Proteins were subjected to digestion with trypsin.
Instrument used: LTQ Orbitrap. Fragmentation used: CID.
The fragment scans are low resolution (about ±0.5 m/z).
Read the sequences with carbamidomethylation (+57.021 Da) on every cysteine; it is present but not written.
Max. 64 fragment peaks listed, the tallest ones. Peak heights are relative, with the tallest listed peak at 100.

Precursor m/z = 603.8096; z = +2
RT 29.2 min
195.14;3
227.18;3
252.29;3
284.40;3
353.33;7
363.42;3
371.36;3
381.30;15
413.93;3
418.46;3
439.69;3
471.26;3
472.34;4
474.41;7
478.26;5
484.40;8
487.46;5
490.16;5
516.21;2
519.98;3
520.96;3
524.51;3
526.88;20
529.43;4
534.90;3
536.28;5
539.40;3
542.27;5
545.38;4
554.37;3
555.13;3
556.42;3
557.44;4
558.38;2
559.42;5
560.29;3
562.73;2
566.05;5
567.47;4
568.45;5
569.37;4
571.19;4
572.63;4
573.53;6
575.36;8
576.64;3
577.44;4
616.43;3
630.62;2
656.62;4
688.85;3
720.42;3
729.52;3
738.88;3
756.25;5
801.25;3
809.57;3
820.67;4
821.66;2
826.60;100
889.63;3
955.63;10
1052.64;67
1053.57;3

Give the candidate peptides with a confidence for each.
GPPEPIEAAVAR
Confidence: almost certain, 99%
Other candidates: -

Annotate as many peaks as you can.
252.29: b3; 353.33: a4; 381.30: b4; 478.26: b5; 487.46: y5; 526.88: y10^2; 575.36: y11^2; 616.43: y6; 720.42: b7; 729.52: y7; 809.57: y8-NH3; 826.60: y8; 955.63: y9; 1052.64: y10; 1053.57: y10+i

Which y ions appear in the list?
y5, y6, y7, y8, y9, y10 and y11.